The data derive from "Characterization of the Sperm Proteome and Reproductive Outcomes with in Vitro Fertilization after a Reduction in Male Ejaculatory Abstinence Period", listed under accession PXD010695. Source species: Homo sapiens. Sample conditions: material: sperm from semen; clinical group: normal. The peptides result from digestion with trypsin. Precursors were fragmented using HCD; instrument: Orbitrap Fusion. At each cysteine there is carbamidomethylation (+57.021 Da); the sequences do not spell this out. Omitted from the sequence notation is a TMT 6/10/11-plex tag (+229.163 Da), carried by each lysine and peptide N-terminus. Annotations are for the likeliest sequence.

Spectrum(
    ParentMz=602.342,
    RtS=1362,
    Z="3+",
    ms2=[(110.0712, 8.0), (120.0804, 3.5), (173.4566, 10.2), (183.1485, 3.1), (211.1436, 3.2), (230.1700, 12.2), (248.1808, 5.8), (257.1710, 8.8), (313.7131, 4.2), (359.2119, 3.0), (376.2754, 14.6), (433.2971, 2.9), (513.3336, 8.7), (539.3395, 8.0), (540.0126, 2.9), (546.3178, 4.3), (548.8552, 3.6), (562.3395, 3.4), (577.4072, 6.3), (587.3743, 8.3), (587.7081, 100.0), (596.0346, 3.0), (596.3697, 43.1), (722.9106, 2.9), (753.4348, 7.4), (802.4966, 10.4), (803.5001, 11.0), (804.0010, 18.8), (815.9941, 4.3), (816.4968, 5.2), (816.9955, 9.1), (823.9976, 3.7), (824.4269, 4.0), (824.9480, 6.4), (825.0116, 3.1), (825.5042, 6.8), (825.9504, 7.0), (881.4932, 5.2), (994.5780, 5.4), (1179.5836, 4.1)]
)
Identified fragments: 722.9106 = y10^2, 110.0712 = imm. H, 120.0804 = imm. F, 230.1700 = cleaved tag
Peptide matches:
1) MVSHLAEEFKR	possible
Precursor neutral mass: 1804.004 Da